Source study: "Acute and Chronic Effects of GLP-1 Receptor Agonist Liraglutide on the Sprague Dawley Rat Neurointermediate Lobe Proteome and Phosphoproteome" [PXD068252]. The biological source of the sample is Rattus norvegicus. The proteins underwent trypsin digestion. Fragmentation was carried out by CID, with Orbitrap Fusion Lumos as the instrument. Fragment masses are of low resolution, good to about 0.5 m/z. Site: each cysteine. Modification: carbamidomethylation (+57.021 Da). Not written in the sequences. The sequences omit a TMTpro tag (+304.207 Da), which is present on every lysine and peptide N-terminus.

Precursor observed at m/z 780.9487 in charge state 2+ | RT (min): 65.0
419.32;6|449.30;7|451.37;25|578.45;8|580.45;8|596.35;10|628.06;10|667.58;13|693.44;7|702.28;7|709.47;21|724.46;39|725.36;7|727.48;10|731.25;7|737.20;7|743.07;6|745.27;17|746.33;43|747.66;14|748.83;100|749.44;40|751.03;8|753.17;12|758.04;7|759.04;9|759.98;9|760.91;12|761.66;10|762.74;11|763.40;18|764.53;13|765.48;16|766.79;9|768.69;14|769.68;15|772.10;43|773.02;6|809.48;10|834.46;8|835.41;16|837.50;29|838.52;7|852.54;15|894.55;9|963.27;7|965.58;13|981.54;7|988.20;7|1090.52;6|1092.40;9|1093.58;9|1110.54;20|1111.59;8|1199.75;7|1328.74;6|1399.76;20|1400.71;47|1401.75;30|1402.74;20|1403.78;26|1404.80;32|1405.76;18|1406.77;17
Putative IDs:
* GSFLQGSEK | 99%
Formula: C57[13C]14H115N13[15N]4O21; Source protein: Complement component C6 (C6, Q811M5); Observed mass: 1559.883 Da; Order not fixed by the main ion series: none
Peak assignments: 449.30 = b2, 451.37 = y1, 578.45 = b3-H2O, 580.45 = y2, 596.35 = b3, 667.58 = y3, 709.47 = b4, 724.46 = y4, 725.36 = y4 13C, 772.10 = precursor-H2O²⁺, 809.48 = a5, 834.46 = y5-H2O, 837.50 = b5, 838.52 = b5 13C, 852.54 = y5, 894.55 = b6, 965.58 = y6, 981.54 = b7, 1093.58 = b8-NH3, 1110.54 = b8, 1111.59 = b8 13C, 1199.75 = y8